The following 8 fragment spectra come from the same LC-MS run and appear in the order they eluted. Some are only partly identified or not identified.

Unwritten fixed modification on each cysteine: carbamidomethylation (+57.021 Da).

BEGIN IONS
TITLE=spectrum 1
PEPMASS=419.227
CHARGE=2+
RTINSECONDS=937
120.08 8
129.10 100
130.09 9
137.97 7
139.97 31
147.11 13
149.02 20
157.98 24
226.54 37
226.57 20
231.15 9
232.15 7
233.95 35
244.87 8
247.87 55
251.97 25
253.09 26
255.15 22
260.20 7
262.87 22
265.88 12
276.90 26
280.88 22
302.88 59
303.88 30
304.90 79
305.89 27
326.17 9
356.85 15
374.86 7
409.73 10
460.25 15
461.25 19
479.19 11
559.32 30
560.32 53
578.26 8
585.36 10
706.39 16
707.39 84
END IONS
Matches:
  HDPEVLK (confidence 0.50)
Precursor neutral mass: 836.439 Da
Interpreted peaks: {"129.10": "y1-H2O+", "253.09": "b2+", "147.11": "y1+", "479.19": "b4+", "585.36": "y5+", "130.09": "y1-NH3+", "578.26": "b5+", "260.20": "y2+"}

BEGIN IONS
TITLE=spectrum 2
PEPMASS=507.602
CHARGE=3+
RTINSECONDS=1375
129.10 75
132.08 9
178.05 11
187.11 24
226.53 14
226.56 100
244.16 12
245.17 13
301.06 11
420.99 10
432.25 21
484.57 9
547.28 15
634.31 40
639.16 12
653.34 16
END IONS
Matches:
  SKSDIDKISN(+0.98)GLSR (confidence 0.90)
Share of listed intensity explained: 23%; Organism: Fervidobacterium gondwanense; Precursor neutral mass: 1519.784 Da
Interpreted peaks: {"634.31": "y6+", "432.25": "y4+", "653.34": "y12++", "547.28": "y5+"}

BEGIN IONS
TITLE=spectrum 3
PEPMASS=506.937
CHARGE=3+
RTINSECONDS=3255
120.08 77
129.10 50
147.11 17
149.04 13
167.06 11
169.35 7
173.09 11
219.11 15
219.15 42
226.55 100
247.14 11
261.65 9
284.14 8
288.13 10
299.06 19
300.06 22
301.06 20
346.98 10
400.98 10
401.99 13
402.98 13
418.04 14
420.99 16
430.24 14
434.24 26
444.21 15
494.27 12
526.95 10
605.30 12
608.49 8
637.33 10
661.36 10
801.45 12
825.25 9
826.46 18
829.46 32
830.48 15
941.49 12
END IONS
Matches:
  VFAEKDPANLPW(+3.99)K (confidence 0.35)
Precursor neutral mass: 1517.789 Da
Interpreted peaks: {"120.08": "imm F", "129.10": "y1-H2O+", "219.15": "a2+", "829.46": "y7+", "434.24": "y3+", "147.11": "y1+", "444.21": "int AEKD", "247.14": "b2+", "661.36": "y5+"}

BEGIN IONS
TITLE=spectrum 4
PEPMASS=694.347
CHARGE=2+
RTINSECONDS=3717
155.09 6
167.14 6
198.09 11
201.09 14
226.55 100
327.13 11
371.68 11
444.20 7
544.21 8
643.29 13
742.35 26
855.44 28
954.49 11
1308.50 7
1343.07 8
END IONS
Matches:
  HGYADVVLVGGTEA (confidence 0.90)
Share of listed intensity explained: 37%; Organism: Fervidobacterium gondwanense; Precursor neutral mass: 1386.679 Da
Interpreted peaks: {"855.44": "b8+", "742.35": "b7+", "201.09": "y2-H2O+", "643.29": "b6+", "371.68": "b7++", "544.21": "b5+"}

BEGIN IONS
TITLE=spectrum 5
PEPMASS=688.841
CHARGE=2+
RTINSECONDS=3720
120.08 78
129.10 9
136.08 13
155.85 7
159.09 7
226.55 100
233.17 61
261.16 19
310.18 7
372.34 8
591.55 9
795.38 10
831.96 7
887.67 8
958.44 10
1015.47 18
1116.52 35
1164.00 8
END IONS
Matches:
  FLTGYDQQ(+0.98)LYK (confidence 0.50)
  FLTGYDQ(+0.98)QLYK (confidence 0.45)
Organism: Fervidobacterium gondwanense; Precursor neutral mass: 1375.667 Da
Interpreted peaks, taking the likeliest candidate: {"120.08": "imm F", "233.17": "a2+", "1116.52": "y9+", "261.16": "b2+", "1015.47": "y8+", "136.08": "imm Y", "795.38": "y6+", "958.44": "y7+", "129.10": "y1-H2O+", "310.18": "y2+"}

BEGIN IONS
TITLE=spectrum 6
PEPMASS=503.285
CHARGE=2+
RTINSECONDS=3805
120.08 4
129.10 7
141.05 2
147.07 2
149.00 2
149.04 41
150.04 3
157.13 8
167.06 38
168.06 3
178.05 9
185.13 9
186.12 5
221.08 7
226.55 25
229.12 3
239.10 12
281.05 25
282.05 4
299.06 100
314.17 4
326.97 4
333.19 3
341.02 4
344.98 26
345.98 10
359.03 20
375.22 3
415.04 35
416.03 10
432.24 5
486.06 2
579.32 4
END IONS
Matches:
  LAELFGKEV (confidence 0.85)
Share of listed intensity explained: 9%; Organism: Fervidobacterium gondwanense; Precursor neutral mass: 1004.555 Da
Interpreted peaks: {"185.13": "b2+", "157.13": "a2+", "432.24": "y4+", "314.17": "b3+", "120.08": "imm F", "579.32": "y5+", "229.12": "y2-H2O+", "375.22": "y3+"}

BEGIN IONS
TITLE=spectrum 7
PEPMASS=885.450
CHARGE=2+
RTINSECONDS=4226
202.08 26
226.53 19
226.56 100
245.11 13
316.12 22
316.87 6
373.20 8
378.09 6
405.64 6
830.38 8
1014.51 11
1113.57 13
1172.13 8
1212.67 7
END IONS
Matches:
  NSNIEVVAINDLDKPE (confidence 0.99)
Share of listed intensity explained: 43%; Organism: Fervidobacterium gondwanense; Precursor neutral mass: 1768.885 Da
Interpreted peaks: {"202.08": "b2+", "316.12": "b3+", "245.11": "y2+", "1113.57": "y10+", "1014.51": "y9+", "373.20": "y3+", "830.38": "y7+", "1212.67": "y11+"}

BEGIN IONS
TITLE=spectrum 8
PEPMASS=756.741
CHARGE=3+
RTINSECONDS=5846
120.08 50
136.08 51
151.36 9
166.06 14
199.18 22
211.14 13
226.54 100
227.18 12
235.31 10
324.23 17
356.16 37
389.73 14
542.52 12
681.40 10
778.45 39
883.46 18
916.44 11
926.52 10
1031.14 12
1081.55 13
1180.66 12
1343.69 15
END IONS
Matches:
  LLDYGLHAPTVYFPLIVHEA (confidence 0.90)
Share of listed intensity explained: 65%; Organism: Fervidobacterium gondwanense; Precursor neutral mass: 2267.201 Da
Interpreted peaks: {"136.08": "imm Y", "120.08": "imm F", "778.45": "y7+", "356.16": "y3+", "199.18": "a2+", "883.46": "b8+", "324.23": "int PLI", "1343.69": "b12+", "389.73": "y7++", "1081.55": "b10+", "211.14": "int PL", "1180.66": "b11+", "227.18": "b2+", "681.40": "y6+"}

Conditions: Organism of origin: Fervidobacterium gondwanense DSM 13020. The study asks which enzymes thermophilic Fervidobacterium strains use to degrade feather keratin, comparing cells grown on chicken feather or glucose as sole carbon source. This dataset covers the non-keratinolytic strain F. gondwanense DSM 13020, used as a negative control, with both cellular proteome and exoproteome analysed by label-free shotgun proteomics. Experimental condition: strain: DSM 13020; genome: CP126501. The proteins had been digested by trypsin. The data come from Orbitrap Exploris 480.